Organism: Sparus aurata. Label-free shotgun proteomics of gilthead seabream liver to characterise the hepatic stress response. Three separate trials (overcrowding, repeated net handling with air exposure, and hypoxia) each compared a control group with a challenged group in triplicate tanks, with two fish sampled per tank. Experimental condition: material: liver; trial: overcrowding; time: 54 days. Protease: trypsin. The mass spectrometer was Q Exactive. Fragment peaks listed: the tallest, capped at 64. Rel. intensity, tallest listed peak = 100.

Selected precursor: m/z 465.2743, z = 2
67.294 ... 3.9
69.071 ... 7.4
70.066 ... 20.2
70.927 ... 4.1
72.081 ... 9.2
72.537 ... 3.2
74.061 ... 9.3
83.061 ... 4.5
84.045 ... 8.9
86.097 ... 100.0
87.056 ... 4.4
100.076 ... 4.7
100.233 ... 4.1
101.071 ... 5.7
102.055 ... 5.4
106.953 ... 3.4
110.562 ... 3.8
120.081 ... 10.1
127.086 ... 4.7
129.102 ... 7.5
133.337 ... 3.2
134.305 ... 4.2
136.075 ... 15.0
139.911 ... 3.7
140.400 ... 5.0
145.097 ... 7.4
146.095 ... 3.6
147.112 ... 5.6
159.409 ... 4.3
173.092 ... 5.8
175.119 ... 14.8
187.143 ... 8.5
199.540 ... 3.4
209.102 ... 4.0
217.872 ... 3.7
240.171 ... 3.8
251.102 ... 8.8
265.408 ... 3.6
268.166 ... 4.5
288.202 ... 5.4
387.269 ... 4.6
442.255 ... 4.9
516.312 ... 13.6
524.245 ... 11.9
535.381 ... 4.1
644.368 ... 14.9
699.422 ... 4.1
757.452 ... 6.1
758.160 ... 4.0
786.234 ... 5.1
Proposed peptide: ATIQEVLR
ID confidence: near certain
Modifications: none
Matched intensity: 52%
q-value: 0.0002
Protein match: AP-2 complex subunit alpha (AP2A1, A0A671YC99)
Residues: 557-564
Precursor neutral mass: 928.534 Da
Order taken from the database: A1-T2
Annotation: 72.081 = V immonium | 74.061 = T immonium | 84.045 = E-18 immonium | 86.097 = L/I immonium | 101.071 = Q immonium | 102.055 = E immonium | 145.097 = a2 | 173.092 = b2 | 175.119 = y1 | 268.166 = b3-18 | 288.202 = y2 | 387.269 = y3 | 516.312 = y4 | 644.368 = y5 | 757.452 = y6